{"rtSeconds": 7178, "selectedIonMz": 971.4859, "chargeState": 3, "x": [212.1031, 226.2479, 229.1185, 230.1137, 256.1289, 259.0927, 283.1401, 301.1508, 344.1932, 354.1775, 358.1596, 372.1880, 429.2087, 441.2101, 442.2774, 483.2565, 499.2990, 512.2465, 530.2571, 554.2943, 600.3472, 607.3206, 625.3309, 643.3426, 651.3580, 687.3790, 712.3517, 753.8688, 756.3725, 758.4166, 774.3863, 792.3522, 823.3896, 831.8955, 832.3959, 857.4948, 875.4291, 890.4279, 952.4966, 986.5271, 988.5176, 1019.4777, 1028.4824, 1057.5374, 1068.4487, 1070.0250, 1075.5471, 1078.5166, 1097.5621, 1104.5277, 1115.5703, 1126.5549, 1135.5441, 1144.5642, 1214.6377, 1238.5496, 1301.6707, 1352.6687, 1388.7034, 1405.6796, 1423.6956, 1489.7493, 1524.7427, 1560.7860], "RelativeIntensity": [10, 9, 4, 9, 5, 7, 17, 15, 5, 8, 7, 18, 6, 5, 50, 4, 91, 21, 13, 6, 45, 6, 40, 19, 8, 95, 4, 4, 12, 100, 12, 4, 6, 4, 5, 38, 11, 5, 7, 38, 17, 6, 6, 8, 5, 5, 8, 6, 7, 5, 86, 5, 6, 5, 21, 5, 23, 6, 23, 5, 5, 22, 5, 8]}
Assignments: 442.2774 [y4] | 499.2990 [y5 +G] | 600.3472 [y6 +T] | 687.3790 [y7 +S] | 344.1932 [y7²⁺] | 758.4166 [y8 +A] | 986.5271 [y10 +EV] | 1115.5703 [y11 +E] | 1214.6377 [y12 +V] | 1301.6707 [y13 +S] | 1388.7034 [y14 +S] | 1489.7493 [y15 +T] | 1560.7860 [y16 +A] | 1070.0250 [y21²⁺] | 1135.5441 [y22²⁺ +M] | 230.1137 [b3 +AAS] | 301.1508 [b4 +A] | 372.1880 [b5 +A] | 429.2087 [b6 +G] | 530.2571 [b7 +T] | 643.3426 [b8 +I] | 774.3863 [b9 +M] | 875.4291 [b10 +T] | 988.5176 [b11 +L] | 1075.5471 [b12 +S] | 1423.6956 [b15 +SW(+3.99)A] | 1524.7427 [b16 +T] | 1097.5621 [y11-H2O] | 1126.5549 [y22-H2O²⁺] | 212.1031 [b3-H2O] | 283.1401 [b4-H2O] | 354.1775 [b5-H2O] | 512.2465 [b7-H2O] | 625.3309 [b8-H2O] | 756.3725 [b9-H2O] | 1057.5374 [b12-H2O] | 1144.5642 [b13-H2O] | 1405.6796 [b15-H2O] | 229.1185 [int. VE] | 256.1289 [int. TGP] | 259.0927 [int. EE] | 358.1596 [int. VEE]
Call: AASAAGTIMTLSSW(+3.99)ATSSVEEVASTGPGIR
Match confidence: 0.90
Alternative assignments: none close
PTMs: oxidation to kynurenine on W14; Calculated mass: 2911.4233 Da; Bonds covered: 22 of 29; Neutral mass: 2911.436 Da; Stretches of unproven order: A1-S3, S13-W14, E21-V22, P27-R30

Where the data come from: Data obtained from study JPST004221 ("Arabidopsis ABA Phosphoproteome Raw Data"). Sample: Arabidopsis thaliana. Proteolytic enzyme: trypsin. Mass spectrometer Q Exactive, fragmentation HCD.